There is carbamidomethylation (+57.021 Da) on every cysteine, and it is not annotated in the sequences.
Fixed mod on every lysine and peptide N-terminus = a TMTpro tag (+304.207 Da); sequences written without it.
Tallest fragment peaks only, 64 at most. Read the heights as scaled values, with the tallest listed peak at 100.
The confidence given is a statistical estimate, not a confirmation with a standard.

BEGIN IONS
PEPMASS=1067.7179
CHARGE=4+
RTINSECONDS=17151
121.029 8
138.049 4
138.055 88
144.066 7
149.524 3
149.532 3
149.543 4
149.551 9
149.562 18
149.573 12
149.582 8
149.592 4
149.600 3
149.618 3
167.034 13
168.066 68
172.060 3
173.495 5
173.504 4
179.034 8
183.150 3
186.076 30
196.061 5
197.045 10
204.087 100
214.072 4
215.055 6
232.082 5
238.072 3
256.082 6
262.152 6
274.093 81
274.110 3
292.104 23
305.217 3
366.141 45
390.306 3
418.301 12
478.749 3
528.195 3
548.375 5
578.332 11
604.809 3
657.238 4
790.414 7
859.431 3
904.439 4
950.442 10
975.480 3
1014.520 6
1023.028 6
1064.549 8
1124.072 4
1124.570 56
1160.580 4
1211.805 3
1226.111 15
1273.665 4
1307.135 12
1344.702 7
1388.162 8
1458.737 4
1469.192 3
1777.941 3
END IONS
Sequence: LCPDCPLLAPLNDSR plus an N-glycan near 2223 Da; its composition is open (prob. 0.90)
Explained peaks: y2 (262.152); b1 (418.301); b2 (578.332); b4 (790.414); b5 (950.442); b7 (1160.580); b8 (1273.665); b9 (1344.702); a1 (390.306); ox HexNAc fragment (138.055); ox HexNAc fragment (144.066); ox HexNAc-2H2O (168.066); ox HexNAc-H2O (186.076); ox HexNAc (204.087); ox HexHexNAc (366.141); ox Hex2HexNAc (528.195); Y0^2 (1023.028); Y1^2 (1124.570); Y2^2 (1226.111); Y3^2 (1307.135); Y4^2 (1388.162); Y5^2 (1469.192); intact tag (305.217)

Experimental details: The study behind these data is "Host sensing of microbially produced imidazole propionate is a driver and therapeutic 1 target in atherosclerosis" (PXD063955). The sample is from Mus musculus. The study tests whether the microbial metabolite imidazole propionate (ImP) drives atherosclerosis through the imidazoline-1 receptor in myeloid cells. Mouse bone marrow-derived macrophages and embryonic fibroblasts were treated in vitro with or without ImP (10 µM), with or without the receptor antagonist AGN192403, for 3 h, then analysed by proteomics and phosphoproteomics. Cells lysed in 2% SDS/TCEP buffer with protease and phosphatase inhibitors, boiled, clarified; protein digested and analysed by LC-MS/MS on an Orbitrap Fusion, likely isobaric-labelled multiplexes with peptide fractions. Digestion of the proteins employed trypsin. Peptides were fragmented with HCD and the spectra were recorded on Orbitrap Fusion.